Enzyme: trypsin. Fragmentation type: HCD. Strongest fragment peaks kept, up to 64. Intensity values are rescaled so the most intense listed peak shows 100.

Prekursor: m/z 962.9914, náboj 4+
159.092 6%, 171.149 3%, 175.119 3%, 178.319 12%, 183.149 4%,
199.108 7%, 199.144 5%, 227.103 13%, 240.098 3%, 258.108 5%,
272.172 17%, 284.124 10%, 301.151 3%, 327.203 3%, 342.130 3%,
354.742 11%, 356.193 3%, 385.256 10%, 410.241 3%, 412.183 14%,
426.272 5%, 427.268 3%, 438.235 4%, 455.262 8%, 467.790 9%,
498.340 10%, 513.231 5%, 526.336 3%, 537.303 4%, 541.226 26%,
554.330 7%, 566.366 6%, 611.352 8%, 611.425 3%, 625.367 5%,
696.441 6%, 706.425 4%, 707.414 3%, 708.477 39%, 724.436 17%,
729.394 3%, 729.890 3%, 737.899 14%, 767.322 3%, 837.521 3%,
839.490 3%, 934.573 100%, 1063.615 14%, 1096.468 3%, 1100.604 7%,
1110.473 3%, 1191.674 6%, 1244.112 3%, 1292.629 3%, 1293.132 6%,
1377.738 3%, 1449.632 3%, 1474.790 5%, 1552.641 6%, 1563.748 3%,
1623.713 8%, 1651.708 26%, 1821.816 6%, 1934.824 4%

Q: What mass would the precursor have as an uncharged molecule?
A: Multiplying (m/z − 1.00728) by 4 gives a neutral mass of 3847.936 Da.

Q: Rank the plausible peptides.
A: VVAQGVGIPEDSIFTMADRGECVPGEQEPEPILIPR (98%)

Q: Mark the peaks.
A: y8 = 934.57 | y6 = 708.48 | int PGEQE = 541.23 | b8 = 724.44 | y2 = 272.17 | y13^2+ = 737.90 | y9 = 1063.62 | int PGEQ = 412.18 | int PE = 227.10 | y6^2+ = 354.74 | y4 = 498.34 | int PGE = 284.12 | y3 = 385.26 | y8^2+ = 467.79 | b5 = 455.26 | b7 = 611.35 | int PE-CO = 199.11 | b6 = 554.33 | a8 = 696.44 | y23^2+ M+1 = 1293.13 | y10 = 1191.67 | b2 = 199.14 | y13 = 1474.79 | int EQ = 258.11 | b5-NH3 = 438.24 | b6-NH3 = 537.30 | b8-H2O = 706.43 | a2 = 171.15 | int VAQG = 356.19 | int PED = 342.13 | y12 = 1377.74 | y23^2+ = 1292.63 | y1 = 175.12 | y7 = 837.52 | b8-NH3 = 707.41 | a5 = 427.27 | y5 = 611.43 | int EQ-H2O = 240.10 | int GVGI = 327.20 | a6 = 526.34

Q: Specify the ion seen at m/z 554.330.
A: It is b6 at m/z 554.330: the first 6 residues (VVAQGV), charge 1+.

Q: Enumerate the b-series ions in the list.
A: b2, b5, b6, b7 and b8.

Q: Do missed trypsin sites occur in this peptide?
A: 1, located after R19.